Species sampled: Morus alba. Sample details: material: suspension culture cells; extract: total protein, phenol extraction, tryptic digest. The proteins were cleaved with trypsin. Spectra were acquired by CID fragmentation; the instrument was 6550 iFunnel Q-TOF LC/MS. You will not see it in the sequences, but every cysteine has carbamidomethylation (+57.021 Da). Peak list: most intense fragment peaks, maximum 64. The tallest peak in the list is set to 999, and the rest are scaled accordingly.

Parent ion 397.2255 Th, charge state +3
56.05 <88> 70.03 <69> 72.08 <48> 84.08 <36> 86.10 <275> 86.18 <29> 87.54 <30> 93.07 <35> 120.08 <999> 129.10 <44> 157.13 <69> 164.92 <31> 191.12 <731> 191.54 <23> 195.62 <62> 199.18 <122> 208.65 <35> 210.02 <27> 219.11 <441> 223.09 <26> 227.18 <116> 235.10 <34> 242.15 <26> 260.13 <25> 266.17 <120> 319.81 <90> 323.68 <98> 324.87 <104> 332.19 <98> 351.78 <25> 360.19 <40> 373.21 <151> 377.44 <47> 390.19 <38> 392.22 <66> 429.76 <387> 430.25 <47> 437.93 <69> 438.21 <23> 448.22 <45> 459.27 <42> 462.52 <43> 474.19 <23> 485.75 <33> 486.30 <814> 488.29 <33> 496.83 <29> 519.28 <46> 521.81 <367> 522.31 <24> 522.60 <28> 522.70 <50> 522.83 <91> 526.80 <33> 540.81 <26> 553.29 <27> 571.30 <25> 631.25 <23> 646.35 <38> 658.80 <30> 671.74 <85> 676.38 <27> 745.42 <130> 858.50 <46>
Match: M[Oxidation]ALIVDDRLK (40%); else M[Oxidation]ALVIDDRLK (35%)
Two adjacent residues could be the other way round.
Observed mass: 1188.655 Da
Peak annotations (top candidate):
| m/z | ion |
|---|---|
| 266.17 | y4(2+) |
| 646.35 | y5 |
| 323.68 | y5(2+) |
| 745.42 | y6 |
| 373.21 | y6(2+) |
| 858.50 | y7 |
| 429.76 | y7(2+) |
| 486.30 | y8(2+) |
| 521.81 | y9(2+) |
| 72.08 | Imm-V |
| 86.10 | Imm-L/I |